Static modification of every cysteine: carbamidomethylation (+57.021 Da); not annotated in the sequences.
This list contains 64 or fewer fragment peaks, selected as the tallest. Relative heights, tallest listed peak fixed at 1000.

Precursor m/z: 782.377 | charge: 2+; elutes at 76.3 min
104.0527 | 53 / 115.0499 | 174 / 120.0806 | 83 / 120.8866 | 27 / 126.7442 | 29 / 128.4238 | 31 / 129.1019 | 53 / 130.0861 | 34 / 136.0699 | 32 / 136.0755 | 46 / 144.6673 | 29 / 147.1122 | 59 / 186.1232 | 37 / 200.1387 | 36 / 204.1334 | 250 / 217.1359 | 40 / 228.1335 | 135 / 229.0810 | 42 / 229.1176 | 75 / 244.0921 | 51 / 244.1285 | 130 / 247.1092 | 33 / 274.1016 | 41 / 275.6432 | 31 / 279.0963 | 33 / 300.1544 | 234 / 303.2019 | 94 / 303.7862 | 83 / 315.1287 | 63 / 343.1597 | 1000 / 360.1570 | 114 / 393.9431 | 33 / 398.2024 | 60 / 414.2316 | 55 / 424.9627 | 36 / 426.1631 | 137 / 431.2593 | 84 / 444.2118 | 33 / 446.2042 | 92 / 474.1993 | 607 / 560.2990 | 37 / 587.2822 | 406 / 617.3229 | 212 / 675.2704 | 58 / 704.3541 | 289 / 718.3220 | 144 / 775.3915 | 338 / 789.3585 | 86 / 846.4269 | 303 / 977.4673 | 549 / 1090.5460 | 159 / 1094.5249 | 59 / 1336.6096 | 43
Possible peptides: {"[Carbamyl]-ALDMIMAASGEQVGK": "fairly confident, 90%"}
Molecular formula: C64H110N18O23S2 | Explained intensity: 80% | Bonds covered: 14 of 14 | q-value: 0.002 | Neutral mass: 1562.739 Da
Fragment matches:
343.1597  b3+
474.1993  b4+
977.4673  y10+
587.2822  b5+
775.3915  y8+
846.4269  y9+
704.3541  y7+
204.1334  y2+
617.3229  y6+
115.0499  b1+
1090.5460  y11+
718.3220  b6+
228.1335  b2+
360.1570  int. LDM
303.2019  y3+
446.2042  a4+
789.3585  b7+
431.2593  y4+
229.1176  int. LD
315.1287  int. GEQ
147.1122  y1+
414.2316  y4-NH3+
129.1019  y1-H2O+
104.0527  M immonium
1336.6096  y13+
274.1016  int. SGE
186.1232  y2-H2O+
560.2990  y5+
200.1387  a2+
130.0861  y1-NH3+

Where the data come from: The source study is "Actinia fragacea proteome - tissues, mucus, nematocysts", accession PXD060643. The biological source of the sample is Actinia fragacea. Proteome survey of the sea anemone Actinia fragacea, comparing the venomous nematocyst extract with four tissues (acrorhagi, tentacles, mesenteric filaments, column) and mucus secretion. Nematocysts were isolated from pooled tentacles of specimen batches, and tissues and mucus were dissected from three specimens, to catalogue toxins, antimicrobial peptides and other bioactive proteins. Experimental condition: extract: SDT buffer protein extract, trypsin digest. Protein digestion was performed with trypsin. Acquisition details: instrument Q Exactive HF, fragmentation HCD.